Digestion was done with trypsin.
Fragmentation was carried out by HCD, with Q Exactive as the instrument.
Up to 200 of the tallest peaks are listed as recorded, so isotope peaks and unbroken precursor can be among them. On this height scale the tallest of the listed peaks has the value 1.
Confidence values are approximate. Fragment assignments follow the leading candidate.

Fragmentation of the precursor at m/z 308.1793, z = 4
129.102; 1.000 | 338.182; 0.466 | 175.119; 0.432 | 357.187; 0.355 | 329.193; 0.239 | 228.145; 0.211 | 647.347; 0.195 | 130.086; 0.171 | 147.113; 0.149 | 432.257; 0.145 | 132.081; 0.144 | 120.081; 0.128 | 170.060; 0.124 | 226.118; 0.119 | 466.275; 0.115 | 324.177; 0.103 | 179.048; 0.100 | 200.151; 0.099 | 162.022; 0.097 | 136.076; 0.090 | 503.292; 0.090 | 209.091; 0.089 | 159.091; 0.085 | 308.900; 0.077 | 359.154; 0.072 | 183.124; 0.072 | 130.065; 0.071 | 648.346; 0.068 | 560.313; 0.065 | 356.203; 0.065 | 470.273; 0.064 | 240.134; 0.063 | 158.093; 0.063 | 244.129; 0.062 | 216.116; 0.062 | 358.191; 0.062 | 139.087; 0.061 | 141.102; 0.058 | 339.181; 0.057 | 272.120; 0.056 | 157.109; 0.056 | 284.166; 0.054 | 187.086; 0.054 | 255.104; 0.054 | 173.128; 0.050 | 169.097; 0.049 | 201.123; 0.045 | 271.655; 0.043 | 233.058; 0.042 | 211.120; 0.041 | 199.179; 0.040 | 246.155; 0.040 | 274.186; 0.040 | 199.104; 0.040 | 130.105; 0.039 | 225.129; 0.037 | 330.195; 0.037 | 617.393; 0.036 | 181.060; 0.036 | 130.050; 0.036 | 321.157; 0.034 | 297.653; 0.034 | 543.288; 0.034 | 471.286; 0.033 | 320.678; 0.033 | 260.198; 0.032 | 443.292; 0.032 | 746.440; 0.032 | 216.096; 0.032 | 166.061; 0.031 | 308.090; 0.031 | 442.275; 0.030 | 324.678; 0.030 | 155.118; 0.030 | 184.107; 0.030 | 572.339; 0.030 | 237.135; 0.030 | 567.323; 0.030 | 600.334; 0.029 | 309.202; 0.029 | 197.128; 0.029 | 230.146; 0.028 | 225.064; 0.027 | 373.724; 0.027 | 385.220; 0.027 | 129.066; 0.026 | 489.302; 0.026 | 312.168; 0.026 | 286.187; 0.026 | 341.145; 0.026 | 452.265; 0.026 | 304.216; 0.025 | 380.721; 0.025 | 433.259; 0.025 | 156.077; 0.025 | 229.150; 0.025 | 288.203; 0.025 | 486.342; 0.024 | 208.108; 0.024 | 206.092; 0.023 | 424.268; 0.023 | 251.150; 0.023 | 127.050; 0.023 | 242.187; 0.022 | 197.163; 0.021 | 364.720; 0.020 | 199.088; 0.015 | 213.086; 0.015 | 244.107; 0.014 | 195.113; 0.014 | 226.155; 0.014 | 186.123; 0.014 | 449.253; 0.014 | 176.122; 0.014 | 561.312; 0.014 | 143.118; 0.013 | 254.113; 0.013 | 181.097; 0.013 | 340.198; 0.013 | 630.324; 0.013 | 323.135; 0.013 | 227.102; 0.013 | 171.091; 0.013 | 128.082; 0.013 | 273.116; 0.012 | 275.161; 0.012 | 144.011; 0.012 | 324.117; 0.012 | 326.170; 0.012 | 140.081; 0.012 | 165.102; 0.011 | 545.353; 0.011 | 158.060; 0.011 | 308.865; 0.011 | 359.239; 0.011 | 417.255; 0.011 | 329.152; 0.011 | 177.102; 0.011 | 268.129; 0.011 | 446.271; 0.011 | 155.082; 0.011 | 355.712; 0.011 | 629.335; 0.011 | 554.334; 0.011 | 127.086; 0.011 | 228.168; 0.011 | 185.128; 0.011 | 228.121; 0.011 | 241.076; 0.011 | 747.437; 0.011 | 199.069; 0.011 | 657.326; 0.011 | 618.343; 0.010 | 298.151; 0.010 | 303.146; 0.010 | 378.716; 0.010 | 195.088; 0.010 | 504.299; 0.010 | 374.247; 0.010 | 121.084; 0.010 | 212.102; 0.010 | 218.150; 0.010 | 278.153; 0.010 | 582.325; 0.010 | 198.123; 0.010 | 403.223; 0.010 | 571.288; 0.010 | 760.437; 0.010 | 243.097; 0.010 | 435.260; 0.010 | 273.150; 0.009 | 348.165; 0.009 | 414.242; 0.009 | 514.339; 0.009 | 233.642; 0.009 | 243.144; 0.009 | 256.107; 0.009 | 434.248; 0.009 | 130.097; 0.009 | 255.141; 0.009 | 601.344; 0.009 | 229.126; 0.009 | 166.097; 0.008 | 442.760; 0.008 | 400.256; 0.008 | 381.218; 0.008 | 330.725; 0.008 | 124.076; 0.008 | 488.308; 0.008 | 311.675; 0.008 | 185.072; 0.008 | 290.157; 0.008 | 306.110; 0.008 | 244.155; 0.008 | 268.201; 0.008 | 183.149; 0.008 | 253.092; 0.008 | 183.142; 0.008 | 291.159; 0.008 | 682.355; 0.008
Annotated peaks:
- 175.119: y1 +R
- 432.257: y3 +EK
- 560.313: y4 +Q
- 647.347: y5 +S
- 324.177: y5++
- 760.437: y6 +L
- 380.721: y6++
- 228.145: b2 +RA
- 357.187: b3 +E
- 470.273: b4 +I
- 157.109: y1-H2O
- 158.093: y1-NH3
- 286.187: y2-NH3
- 414.242: y3-H2O
- 543.288: y4-NH3
- 271.655: y4-H2O++
- 629.335: y5-H2O
- 630.324: y5-NH3
- 211.120: b2-NH3
- 339.181: b3-H2O
- 452.265: b4-H2O
- 200.151: a2
- 329.193: a3
- 442.275: a4
- 176.122: y1 13C
- 229.150: b2 13C
- 324.678: y5++ 13C
- 330.195: a3 13C
- 358.191: b3 13C
- 433.259: y3 13C
- 561.312: y4 13C
- 648.346: y5 13C
Call: RAEILSQEKR, probability 99%
Modified residues: none; Formula: C51H92N18O17; Monoisotopic mass: 1228.6888 Da; Mass error: -0.6 ppm; Bonds covered: 7 of 9; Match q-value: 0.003
Likely co-fragmented peptide: DKDTKYR, 3+, precursor 309.16. Ions: b2 244.129, y2 338.182, b3 359.154, y3 466.275, y4 567.323, y5 682.355